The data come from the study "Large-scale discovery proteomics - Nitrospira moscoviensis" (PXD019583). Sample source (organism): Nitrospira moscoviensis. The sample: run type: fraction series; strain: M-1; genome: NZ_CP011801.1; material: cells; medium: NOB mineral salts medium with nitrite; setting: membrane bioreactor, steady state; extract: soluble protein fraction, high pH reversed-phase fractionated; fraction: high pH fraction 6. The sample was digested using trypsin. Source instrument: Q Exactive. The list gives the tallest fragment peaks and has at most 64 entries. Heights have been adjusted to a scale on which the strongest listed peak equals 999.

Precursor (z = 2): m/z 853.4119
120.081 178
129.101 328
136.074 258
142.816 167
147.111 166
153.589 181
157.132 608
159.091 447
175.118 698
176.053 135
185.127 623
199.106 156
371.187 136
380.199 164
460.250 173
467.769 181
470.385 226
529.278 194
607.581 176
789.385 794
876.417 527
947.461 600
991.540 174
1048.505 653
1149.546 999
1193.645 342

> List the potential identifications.
- ALEGWTTASPMTAVDR | 0.99

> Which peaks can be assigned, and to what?
* 175.118 = y1
* 460.250 = y4
* 789.385 = y7
* 876.417 = y8
* 947.461 = y9
* 1048.505 = y10
* 1149.546 = y11
* 185.127 = b2
* 371.187 = b4
* 157.132 = a2
* 159.091 = imm W

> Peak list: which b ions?
b2 and b4.